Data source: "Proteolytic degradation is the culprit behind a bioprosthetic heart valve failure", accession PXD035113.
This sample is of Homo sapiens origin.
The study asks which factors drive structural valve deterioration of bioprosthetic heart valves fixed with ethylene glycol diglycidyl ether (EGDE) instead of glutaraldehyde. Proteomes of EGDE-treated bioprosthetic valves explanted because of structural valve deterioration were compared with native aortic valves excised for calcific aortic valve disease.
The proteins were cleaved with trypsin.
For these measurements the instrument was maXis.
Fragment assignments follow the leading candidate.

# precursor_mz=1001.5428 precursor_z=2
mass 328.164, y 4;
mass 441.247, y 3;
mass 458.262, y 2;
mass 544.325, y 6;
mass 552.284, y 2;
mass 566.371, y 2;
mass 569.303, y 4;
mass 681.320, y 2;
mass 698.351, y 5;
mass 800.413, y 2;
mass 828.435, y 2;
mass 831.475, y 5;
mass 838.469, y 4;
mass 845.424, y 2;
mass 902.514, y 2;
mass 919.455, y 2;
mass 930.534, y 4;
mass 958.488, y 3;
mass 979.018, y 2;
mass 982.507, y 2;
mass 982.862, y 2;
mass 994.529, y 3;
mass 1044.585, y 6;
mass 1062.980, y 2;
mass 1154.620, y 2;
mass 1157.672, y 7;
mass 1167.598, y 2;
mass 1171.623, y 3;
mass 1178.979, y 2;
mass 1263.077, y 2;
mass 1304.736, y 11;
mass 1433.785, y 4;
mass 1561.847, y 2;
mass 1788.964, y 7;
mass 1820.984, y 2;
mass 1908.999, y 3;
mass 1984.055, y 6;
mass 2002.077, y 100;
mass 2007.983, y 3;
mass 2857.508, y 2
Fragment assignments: 328.164 is b3, 441.247 is b4, 544.325 is y4, 552.284 is b5-NH3, 569.303 is b5, 681.320 is b6-NH3, 698.351 is b6, 831.475 is y7, 845.424 is b7, 930.534 is y8, 958.488 is b8, 1044.585 is y9, 1157.672 is y10, 1171.623 is b10, 1304.736 is y11, 1433.785 is y12, 1561.847 is y13, 1788.964 is y15, 2002.077 is parent
Peptide call: (cam)-GVNLQEFLNVTSVHLFK
Confidence in the match: 0.70
Also possible: none in contention
Measured neutral mass: 2001.071 Da